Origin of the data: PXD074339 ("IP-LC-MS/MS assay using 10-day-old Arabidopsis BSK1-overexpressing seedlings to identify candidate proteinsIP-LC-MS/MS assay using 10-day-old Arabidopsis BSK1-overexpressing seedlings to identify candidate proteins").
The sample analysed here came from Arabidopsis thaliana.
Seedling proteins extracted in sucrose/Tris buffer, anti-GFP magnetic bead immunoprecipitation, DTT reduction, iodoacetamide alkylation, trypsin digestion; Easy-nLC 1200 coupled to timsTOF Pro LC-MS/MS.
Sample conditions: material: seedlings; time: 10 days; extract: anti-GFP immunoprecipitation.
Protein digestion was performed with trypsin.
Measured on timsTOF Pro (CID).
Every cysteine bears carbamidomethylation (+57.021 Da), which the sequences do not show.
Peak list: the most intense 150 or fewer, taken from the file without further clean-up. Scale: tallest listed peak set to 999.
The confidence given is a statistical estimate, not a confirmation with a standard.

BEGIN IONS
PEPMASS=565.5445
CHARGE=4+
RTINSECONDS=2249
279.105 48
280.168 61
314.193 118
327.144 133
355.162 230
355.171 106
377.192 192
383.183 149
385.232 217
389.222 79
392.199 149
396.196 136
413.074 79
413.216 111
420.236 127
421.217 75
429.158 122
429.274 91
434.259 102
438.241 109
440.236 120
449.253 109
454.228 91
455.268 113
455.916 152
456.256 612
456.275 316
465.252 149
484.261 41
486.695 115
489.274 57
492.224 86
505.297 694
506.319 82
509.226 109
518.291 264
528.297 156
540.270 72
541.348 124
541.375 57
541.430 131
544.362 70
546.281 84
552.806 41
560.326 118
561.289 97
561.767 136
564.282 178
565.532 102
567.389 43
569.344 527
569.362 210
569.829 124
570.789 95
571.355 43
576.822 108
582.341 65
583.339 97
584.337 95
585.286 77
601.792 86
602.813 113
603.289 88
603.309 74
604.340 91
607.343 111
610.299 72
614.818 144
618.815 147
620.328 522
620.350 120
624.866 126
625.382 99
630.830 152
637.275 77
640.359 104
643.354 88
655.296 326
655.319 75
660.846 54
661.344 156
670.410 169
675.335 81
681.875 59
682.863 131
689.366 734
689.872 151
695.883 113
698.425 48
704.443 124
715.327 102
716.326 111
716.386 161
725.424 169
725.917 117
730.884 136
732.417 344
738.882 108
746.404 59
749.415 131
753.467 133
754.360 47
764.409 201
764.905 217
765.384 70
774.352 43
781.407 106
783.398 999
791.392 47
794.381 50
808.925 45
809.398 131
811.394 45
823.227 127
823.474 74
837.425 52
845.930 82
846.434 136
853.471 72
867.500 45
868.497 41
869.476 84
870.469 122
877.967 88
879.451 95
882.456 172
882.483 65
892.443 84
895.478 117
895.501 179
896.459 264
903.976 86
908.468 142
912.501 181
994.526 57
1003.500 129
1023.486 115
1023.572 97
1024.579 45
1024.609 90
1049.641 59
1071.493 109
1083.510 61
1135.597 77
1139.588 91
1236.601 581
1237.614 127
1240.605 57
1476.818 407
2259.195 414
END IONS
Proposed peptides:
1. RVEAIYYKPQEVYDAMRK [0.99]
Modifications: none | Chemical formula: C102H159N27O29S | Theoretical neutral mass: 2258.1518 Da | Error: -1.3 ppm | Bond coverage: 10 of 17 | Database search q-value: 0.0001
Identified fragments: 355.162 = PQE internal | 383.183 = y6-H2O++ | 389.222 = YKP internal | 392.199 = y6++ | 434.259 = y3 | 438.241 = b4-H2O | 456.256 = b4 | 505.297 = y4 | 541.348 = a5 | 561.289 = precursor-NH3++++ | 561.767 = y9-NH3++ | 569.344 = b5 | 603.289 = y5-NH3 | 610.299 = y10-NH3++ | 618.815 = y10++ | 620.328 = y5 | 682.863 = y11++ | 689.366 = b11++ | 689.872 = b11++ isotope | 732.417 = b6 | 765.384 = y6-H2O | 783.398 = y6 | 837.425 = y13-NH3++ | 845.930 = y13++ | 846.434 = y13++ isotope | 877.967 = b14++ | 882.456 = y7 | 895.478 = b7 | 1023.572 = b8 | 1024.579 = b8 isotope | 1236.601 = y10 | 1237.614 = y10 isotope | 1476.818 = b12 | 2259.195 = precursor